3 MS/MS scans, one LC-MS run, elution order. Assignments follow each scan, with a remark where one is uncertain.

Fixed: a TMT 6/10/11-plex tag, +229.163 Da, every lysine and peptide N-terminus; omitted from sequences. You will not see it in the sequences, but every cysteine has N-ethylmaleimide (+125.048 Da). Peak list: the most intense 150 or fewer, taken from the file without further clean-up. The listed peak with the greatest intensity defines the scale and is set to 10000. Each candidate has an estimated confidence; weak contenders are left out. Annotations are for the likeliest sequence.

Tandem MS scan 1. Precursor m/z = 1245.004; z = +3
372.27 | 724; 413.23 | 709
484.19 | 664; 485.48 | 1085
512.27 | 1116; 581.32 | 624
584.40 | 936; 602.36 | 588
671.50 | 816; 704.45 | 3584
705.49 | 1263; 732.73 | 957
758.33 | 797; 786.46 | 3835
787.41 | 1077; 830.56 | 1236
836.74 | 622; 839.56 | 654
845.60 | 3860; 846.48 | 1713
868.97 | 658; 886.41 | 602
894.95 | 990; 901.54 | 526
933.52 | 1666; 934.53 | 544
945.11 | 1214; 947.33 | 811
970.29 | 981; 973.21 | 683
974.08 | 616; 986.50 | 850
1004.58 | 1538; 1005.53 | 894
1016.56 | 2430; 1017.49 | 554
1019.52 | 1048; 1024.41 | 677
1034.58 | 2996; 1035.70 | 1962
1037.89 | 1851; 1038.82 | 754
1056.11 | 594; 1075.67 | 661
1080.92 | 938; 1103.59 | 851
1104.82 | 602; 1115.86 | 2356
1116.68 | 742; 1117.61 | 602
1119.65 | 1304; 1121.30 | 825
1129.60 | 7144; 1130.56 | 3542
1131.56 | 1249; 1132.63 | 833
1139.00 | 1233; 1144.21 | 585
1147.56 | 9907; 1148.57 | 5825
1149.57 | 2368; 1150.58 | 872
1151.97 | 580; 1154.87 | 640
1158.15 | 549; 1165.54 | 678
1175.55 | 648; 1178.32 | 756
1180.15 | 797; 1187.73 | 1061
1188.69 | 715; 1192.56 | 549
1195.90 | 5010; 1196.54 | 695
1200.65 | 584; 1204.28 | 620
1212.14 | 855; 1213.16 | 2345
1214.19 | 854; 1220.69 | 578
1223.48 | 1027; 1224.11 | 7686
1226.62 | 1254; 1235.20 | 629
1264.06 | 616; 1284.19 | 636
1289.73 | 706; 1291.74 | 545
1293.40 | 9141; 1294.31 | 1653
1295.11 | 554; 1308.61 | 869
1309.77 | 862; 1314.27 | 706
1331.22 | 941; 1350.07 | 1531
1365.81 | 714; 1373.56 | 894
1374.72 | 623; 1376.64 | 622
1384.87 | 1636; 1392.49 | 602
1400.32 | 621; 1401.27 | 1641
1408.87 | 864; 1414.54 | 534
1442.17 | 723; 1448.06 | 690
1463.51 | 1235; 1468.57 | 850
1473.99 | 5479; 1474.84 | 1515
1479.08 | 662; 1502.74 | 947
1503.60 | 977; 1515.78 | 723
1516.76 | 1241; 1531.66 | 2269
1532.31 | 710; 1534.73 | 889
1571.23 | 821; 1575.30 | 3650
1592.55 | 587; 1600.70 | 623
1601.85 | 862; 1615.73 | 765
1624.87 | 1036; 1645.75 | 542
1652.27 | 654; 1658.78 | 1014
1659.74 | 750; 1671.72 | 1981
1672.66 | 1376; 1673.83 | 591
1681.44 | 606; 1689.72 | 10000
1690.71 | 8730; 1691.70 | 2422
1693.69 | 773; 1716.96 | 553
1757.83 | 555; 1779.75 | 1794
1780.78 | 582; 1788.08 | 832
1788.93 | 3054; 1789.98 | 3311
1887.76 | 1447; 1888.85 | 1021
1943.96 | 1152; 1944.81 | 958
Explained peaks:
- 704.45: y4
- 1004.58: y7 +GQD
- 1289.73: y10 +TAL
- 1376.64: y11 +S
- 1689.72: y14 +PES
- 845.60: y14++
- 1788.93: y15 +V
- 894.95: y15++
- 1037.89: y18++ +SVV
- 1115.86: y20++ +GV
- 1180.15: y21++ +E
- 1293.40: y23++ +PE
- 1350.07: y24++ +L
- 1400.32: y25++ +T
- 1473.99: y26++ +F
- 1575.30: y28++ +SD
- 372.27: b2 +AA
- 485.48: b3 +L
- 584.40: b4 +V
- 671.50: b5 +S
- 786.46: b6 +D
- 933.52: b7 +F
- 1034.58: b8 +T
- 1147.56: b9 +L
- 1502.74: b12 +PEE
- 1658.78: b14 +GV
- 1943.96: b17 +SVV
- 1779.75: b31++
- 986.50: y7-H2O
- 1016.56: b8-H2O
- 1129.60: b9-H2O
- 1226.62: b10-H2O
- 1213.16: b22-H2O++
- 1119.65: a9
- 705.49: y4 isotope
- 787.41: b6 isotope
- 934.53: b7 isotope
- 1005.53: y7 isotope
- 1017.49: b8-H2O isotope
- 1035.70: b8 isotope
- 1130.56: b9-H2O isotope
- 1148.57: b9 isotope
- 1503.60: b12 isotope
- 1659.74: b14 isotope
- 1690.71: y14 isotope
- 1789.98: y15 isotope
- 1944.81: b17 isotope
Possible sequences:
#1 AALVSDFTLPEEGVSVVVPESSTALGQDGKDR with an M+1 precursor	99%
Mods: only the fixed ones
Molecular formula: C157[13C]8H269N39[15N]2O56
Taxon: Mus musculus

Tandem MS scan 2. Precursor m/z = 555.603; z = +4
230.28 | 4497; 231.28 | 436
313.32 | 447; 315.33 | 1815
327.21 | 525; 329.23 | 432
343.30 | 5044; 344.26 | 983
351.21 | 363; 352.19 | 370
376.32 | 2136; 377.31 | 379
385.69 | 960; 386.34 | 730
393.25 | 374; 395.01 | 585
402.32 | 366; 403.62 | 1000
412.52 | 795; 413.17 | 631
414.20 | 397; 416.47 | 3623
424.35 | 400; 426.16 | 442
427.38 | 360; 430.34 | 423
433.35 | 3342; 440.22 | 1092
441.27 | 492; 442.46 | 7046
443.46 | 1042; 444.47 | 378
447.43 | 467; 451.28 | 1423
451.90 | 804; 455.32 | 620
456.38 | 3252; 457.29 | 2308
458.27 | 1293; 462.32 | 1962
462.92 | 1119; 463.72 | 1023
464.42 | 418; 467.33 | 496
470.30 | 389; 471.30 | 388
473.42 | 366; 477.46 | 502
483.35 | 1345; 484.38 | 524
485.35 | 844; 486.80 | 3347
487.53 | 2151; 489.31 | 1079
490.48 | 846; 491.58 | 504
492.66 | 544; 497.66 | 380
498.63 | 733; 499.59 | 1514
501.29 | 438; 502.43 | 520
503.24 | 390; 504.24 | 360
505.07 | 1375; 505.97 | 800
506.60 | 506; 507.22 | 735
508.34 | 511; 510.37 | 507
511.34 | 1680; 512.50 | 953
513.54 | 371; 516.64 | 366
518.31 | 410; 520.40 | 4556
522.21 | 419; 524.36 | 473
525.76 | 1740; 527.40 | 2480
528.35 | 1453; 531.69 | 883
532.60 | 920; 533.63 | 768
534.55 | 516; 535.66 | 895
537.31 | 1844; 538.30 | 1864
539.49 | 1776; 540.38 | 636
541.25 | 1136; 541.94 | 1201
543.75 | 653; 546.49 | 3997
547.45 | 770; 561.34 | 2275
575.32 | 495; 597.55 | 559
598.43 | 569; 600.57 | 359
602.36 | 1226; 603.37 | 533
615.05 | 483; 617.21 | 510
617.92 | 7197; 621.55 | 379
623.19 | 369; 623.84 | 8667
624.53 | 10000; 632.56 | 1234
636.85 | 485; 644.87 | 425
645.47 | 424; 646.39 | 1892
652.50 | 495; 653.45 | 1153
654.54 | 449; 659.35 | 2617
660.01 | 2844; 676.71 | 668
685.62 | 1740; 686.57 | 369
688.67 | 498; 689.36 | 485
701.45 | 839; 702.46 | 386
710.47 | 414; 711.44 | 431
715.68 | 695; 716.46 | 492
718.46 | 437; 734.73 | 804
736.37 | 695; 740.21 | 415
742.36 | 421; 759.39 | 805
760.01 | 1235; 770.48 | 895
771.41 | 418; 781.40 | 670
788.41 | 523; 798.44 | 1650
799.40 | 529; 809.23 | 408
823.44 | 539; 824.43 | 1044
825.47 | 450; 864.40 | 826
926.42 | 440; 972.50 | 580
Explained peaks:
- 376.32: y1 +K
- 623.84: y9++
- 416.47: y9+++
- 659.35: y10++ +A
- 759.39: y12++ +SL
- 602.36: b3 +QML
- 701.45: b4 +V
- 788.41: b5 +S
- 972.50: b7 +LA
- 535.66: b8++ +P
- 770.48: b5-H2O
- 489.31: y2 or b2
- 377.31: y1 isotope
- 603.37: b3 isotope
- 702.46: b4 isotope
Possible sequences:
#1 QMLVSLAPPVLTLHLK with an M+1 precursor	80%

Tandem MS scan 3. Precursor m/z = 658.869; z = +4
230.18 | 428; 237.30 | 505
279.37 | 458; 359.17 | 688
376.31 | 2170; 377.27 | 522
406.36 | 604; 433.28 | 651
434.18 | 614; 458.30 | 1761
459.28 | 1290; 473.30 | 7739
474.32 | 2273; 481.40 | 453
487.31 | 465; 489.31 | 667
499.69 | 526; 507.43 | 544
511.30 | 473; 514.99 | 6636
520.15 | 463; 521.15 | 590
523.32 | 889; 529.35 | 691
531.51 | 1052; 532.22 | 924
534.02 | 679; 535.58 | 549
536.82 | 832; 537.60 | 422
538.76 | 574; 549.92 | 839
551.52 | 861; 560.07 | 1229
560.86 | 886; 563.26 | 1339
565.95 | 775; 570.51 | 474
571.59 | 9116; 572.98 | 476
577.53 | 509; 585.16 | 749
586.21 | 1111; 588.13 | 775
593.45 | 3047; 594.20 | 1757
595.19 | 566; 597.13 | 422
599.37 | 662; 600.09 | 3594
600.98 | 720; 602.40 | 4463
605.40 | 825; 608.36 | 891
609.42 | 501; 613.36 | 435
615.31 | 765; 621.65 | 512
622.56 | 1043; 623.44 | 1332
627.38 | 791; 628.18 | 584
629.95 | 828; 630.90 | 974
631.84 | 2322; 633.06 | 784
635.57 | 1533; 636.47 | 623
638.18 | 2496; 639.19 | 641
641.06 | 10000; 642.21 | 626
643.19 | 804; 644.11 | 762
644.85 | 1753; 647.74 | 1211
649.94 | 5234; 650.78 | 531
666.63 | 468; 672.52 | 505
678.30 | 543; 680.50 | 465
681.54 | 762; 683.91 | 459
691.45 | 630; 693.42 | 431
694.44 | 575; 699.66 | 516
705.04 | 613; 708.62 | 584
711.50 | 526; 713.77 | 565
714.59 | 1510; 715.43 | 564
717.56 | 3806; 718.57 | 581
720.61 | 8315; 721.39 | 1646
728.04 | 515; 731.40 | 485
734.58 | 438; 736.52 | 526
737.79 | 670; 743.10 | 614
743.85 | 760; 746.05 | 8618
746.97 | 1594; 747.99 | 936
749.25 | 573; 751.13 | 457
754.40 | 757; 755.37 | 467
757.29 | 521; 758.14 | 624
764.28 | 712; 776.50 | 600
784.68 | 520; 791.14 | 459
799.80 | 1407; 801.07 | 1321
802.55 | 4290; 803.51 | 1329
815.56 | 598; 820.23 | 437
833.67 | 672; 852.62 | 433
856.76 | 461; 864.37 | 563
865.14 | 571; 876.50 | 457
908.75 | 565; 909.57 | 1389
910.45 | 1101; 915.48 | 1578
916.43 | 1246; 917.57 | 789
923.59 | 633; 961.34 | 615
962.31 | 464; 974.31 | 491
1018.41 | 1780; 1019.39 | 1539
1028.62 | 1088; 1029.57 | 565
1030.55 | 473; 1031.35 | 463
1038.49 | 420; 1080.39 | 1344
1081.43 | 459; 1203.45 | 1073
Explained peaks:
- 376.31: y1 +K
- 473.30: y2 +P
- 560.07: y8++
- 717.56: y10++ +CS
- 746.05: y11++ +G
- 1028.62: b8
- 514.99: b8++
- 571.59: b9++ +I
- 600.09: b10++ +G
- 1080.39: b18++
- 563.26: a3
- 802.55: b6 or y12++
- 915.48: b7 or y14++
- 377.27: y1 isotope
- 474.32: y2 isotope
- 1029.57: b8 isotope
Possible sequences:
#1 LTFPGGLLIGCSPGFMNVPK with an M+1 precursor	80%

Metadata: Organism of origin: Mus musculus. The protease here was trypsin. Instrument and fragmentation method: LTQ Orbitrap Velos, CID. The fragment scans are low resolution (about ±0.5 m/z).